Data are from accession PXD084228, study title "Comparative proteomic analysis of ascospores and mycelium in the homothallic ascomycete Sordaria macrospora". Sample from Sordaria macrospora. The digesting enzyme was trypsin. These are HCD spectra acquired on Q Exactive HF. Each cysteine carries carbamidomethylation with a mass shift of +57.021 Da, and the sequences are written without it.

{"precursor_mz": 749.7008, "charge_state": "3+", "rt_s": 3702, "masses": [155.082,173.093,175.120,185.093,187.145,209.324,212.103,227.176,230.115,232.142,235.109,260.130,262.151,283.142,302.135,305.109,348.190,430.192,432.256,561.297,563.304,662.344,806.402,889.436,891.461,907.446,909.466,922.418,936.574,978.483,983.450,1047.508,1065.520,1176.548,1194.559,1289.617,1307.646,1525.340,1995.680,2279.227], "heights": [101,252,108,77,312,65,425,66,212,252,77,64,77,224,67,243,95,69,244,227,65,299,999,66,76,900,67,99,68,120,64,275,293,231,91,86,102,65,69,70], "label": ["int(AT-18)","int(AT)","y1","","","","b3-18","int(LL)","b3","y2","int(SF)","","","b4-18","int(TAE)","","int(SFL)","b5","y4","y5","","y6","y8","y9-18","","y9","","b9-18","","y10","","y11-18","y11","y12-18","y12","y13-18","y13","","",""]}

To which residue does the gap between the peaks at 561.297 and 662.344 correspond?
Here the gap is 101.047, a match for threonine (T) with its residue mass of 101.048.

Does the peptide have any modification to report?
No.

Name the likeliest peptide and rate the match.
#1 GATAEYSFLLESATGSTETVGR 99%

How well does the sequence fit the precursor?
Since the calculated m/z is 749.6974, the error works out to +4.6 ppm.

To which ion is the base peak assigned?
The peak at m/z 806.402 is the ion y8, which here means the last 8 residues (GSTETVGR), charge 1+.

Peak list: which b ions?
b3 and b5.